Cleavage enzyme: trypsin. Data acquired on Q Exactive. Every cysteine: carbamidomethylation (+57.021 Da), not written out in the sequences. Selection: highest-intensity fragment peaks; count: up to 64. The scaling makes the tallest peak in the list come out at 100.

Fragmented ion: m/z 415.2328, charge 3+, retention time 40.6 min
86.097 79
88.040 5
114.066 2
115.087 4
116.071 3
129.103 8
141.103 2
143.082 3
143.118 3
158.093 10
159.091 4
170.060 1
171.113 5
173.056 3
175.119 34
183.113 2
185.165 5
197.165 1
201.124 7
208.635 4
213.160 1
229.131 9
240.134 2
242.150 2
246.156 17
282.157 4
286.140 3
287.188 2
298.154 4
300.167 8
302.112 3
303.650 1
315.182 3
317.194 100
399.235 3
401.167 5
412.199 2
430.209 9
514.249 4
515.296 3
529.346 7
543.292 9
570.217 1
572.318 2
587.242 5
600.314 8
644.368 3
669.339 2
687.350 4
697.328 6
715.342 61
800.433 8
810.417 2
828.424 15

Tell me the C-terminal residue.
Arginine, written R.

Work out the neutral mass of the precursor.
The value is 1242.677 Da, the product of (m/z − 1.00728) and 3.

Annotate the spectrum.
{"y1": 175.119, "y2": 246.156, "y3": 317.194, "y4^2": 208.635, "y5": 529.346, "y6": 644.368, "b2": 315.182, "b2^2": 158.093, "b3": 430.209, "b4": 543.292, "b5": 600.314, "b6": 715.342, "b7": 828.424, "y2-17": 229.131, "y3-17": 300.167, "y4-17": 399.235, "b2-17": 298.154, "b3-18": 412.199, "b6-18": 697.328, "b7-18": 810.417, "a2": 287.188, "a4": 515.296, "a5": 572.318, "a6": 687.350, "a7": 800.433, "internal-AA-28": 115.087, "internal-AA": 143.082, "internal-LG-28": 143.118, "internal-LG": 171.113, "internal-GD": 173.056, "internal-IV-28": 185.165, "internal-IV": 213.160, "internal-VAA": 242.150, "internal-DLG": 286.140, "internal-WD": 302.112, "internal-DLGD": 401.167, "imm(L/I)": 86.097, "imm(D)": 88.040, "imm(W)": 159.091}

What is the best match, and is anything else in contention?
KWDLGDIVAAR (prob. 0.99)

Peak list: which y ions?
y1, y2, y3, y4, y5 and y6.

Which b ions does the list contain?
b2, b3, b4, b5, b6 and b7.

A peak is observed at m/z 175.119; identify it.
Assignment for m/z 175.119: y1, i.e. the last residue (R), charge 1+.